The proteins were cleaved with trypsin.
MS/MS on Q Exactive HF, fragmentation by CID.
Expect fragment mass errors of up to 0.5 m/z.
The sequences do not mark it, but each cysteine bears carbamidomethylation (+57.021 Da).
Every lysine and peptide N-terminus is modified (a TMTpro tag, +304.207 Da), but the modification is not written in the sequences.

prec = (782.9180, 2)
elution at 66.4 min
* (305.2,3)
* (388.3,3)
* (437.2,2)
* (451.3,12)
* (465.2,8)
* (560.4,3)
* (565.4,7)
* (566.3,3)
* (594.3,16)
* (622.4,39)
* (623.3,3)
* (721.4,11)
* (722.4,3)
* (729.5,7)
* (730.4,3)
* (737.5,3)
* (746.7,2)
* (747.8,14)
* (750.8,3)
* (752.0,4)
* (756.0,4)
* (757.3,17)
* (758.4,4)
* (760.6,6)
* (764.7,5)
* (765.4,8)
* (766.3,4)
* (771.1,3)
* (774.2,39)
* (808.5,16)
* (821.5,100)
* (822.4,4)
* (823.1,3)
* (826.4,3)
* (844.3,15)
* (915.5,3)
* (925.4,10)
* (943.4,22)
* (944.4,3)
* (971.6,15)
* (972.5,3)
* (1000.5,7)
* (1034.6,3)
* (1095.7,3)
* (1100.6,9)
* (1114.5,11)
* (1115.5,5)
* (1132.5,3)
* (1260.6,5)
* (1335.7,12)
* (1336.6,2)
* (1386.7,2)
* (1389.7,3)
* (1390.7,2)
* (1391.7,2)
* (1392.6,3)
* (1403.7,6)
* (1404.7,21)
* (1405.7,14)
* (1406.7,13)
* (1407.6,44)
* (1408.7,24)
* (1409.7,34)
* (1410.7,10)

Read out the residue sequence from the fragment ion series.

Charge 2+ and m/z 782.9180 put the neutral mass of the precursor at 1563.821 Da.

The y series goes from the C-terminus, and its starting value is water plus a proton (19.018):
y1 451.3: +432.3 = K(+304.21)
y2 565.4: +114.1 = N
y3 622.4: +57.0 = G
y4 721.4: +99.0 = V
y5 808.5: +87.1 = S
y6 971.6: +163.1 = Y
y7 1100.6: +129.0 = E
Subtracting the last y ion from MH+: 464.2 = C(+57.02) with the terminal +304.21

Here is the b series, read from the N-terminus and starting from a proton (1.007):
b1 465.2: +464.2 = C(+57.02) with the terminal +304.21
b2 594.3: +129.1 = E
b3 757.3: +163.0 = Y
b4 844.3: +87.0 = S
b5 943.4: +99.1 = V
b6 1000.5: +57.1 = G
b7 1114.5: +114.0 = N
The gap from the last b ion to the whole peptide (MH+, less water) is 432.3, which corresponds to K(+304.21)

The matching peptide is CEYSVGNK; 1563.821 Da is its calculated mass.

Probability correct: 0.99
Interpreted peaks: a1 = 437.2; y1 = 451.3; b1 = 465.2; y2 = 565.4; b2 = 594.3; y3 = 622.4; y3 M+1 = 623.3; y4 = 721.4; y4 M+1 = 722.4; a3 = 729.5; b3 = 757.3; b3 M+1 = 758.4; prec-18(2+) = 774.2; y5 = 808.5; b4-18 = 826.4; b4 = 844.3; a5 = 915.5; b5-18 = 925.4; b5 = 943.4; b5 M+1 = 944.4; y6 = 971.6; b6 = 1000.5; y7 = 1100.6; b7 = 1114.5; b7 M+1 = 1115.5